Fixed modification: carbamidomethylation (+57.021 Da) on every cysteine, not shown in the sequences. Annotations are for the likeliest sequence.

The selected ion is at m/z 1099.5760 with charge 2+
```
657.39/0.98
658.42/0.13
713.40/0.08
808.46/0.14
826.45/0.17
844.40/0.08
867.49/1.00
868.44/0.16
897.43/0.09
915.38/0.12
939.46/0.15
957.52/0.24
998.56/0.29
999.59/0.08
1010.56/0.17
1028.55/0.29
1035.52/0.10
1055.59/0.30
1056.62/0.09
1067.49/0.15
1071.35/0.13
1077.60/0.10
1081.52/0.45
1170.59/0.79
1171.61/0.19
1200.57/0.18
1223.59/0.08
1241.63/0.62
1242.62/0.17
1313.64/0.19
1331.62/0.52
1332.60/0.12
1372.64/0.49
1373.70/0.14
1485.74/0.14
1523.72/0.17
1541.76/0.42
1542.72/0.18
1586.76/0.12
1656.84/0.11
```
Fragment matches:
657.39 y7
867.49 y9 +PL
998.56 y10 +M
1055.59 y11 +G
1170.59 y12 +N[Deamidated]
1241.63 y13 +A
1372.64 y14 +M
1485.74 y15 +L
1586.76 y16 +T
713.40 b7
826.45 b8 +L
957.52 b9 +M
1028.55 b10 +A
1200.57 b12 +N[Deamidated]G
1331.62 b13 +M
1541.76 b15 +PL
1223.59 y13-H2O
808.46 b8-H2O
939.46 b9-H2O
1010.56 b10-H2O
1313.64 b13-H2O
1523.72 b15-H2O
658.42 y7 M+1
868.44 y9 M+1
999.59 y10 M+1
1056.62 y11 M+1
1171.61 y12 M+1
1242.62 y13 M+1
1332.60 b13 M+1
1373.70 y14 M+1
1542.72 b15 M+1
Hits: {"AIADQLTLMAN[Deamidated]GMPLPGGGTLR": "probable, 90%"}
Modified residues: deamidation on N11 | Formula: C94H160N26O30S2 | Calculated monoisotopic mass: 2197.1235 Da | Precursor error: +6.3 ppm | Share of listed intensity explained: 87% | Bond coverage: 9 of 21 | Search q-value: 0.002 | Order not shown by the fragments: A1-L6, P14-L15, P16-R22

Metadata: Spectra from Orbitrap Fusion ETD, fragmentation method CID. Fragment masses are of low resolution, good to about 0.5 m/z. Source: synthetic peptides.